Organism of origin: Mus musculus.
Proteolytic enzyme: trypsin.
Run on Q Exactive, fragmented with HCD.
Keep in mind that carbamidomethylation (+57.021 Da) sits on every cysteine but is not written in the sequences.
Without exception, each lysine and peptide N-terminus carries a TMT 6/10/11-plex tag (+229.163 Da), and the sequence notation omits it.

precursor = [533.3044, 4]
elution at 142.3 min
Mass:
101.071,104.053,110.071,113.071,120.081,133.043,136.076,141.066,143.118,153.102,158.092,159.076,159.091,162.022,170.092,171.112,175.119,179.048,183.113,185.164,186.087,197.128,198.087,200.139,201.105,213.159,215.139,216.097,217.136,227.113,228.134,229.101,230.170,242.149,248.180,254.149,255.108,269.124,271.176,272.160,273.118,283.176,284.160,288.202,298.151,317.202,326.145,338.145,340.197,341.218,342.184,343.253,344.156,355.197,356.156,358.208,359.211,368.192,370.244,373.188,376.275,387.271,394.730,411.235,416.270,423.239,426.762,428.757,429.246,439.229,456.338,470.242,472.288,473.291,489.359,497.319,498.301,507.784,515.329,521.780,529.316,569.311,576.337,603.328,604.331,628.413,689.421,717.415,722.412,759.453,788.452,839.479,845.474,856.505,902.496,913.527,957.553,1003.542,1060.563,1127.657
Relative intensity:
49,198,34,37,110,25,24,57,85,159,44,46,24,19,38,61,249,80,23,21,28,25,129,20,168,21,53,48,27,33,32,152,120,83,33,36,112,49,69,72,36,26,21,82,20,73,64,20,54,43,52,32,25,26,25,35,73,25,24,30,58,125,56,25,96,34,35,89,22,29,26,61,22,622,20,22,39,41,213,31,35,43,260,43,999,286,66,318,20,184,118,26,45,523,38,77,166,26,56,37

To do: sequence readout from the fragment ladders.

Given a precursor m/z of 533.3044 and a charge of 4+, the neutral mass equals 2129.188 Da.

The y ions, taken from the C-terminus, build up from water plus a proton (19.018):
y1 175.119: +156.101 = R
y2 288.202: +113.083 = L/I
y3 387.271: +99.069 = V
y4 515.329: +128.058 = Q
y5 628.413: +113.084 = L/I
y6 759.453: +131.040 = M
y7 856.505: +97.052 = P
y8 957.553: +101.048 = T
y10 1127.657: +170.104 = tentatively A + V, or G + L/I, order unknown
What remains between the final y ion and the whole peptide (MH+)? 1002.54 = a gap, not read here

For the b series, read from the N-terminus and start from a proton (1.007):
b1 317.202: +316.195 = S with the terminal +229.16
b2 416.270: +99.068 = V
b3 473.291: +57.021 = G
b4 604.331: +131.040 = M
b5 717.415: +113.084 = L/I
b6 788.452: +71.037 = A
b7 845.474: +57.022 = G
b8 902.496: +57.022 = G
b9 1003.542: +101.046 = T
b10 1060.563: +57.021 = G

Between the cleavages of b 1060.563 and y 957.553, by the precursor mass: 113.09 = L/I

Peptide matched to the spectrum: SVGMIAGGTGITPMLQVIR, computed mass 2129.190 Da. The steps do not tell L from I, so the letters chosen there are not shown by the ladders.

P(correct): 0.99
Fragment ions: 175.12 y1; 288.20 y2; 387.27 y3; 515.33 y4; 628.41 y5; 759.45 y6; 856.51 y7; 428.76 y7²⁺; 957.55 y8; 1127.66 y10; 317.20 b1; 416.27 b2; 473.29 b3; 604.33 b4; 717.42 b5; 788.45 b6; 845.47 b7; 902.50 b8; 1003.54 b9; 1060.56 b10; 158.09 y1-NH3; 271.18 y2-NH3; 370.24 y3-NH3; 497.32 y4-H2O; 498.30 y4-NH3; 839.48 y7-NH3; 576.34 a4; 689.42 a5; 141.07 internal GT-H2O; 143.12 internal GI-CO; 159.08 internal GT; 171.11 internal GI; 185.16 internal VI-CO; 186.09 internal AGG; 197.13 internal IT-H2O; 198.09 internal GGT-H2O; 200.14 internal QV-CO; 201.11 internal PM-CO; 213.16 internal VI; 215.14 internal IT; 216.10 internal GGT; 228.13 internal QV; 229.10 internal PM; 242.15 internal LQ; 254.15 internal TGI-H2O; 272.16 internal TGI; 273.12 internal GGTG; 341.22 internal LQV; 342.18 internal PML; 373.19 internal MLQ; 470.24 internal PMLQ; 569.31 internal PMLQV; 101.07 immonium Q; 104.05 immonium M; 230.17 cleaved tag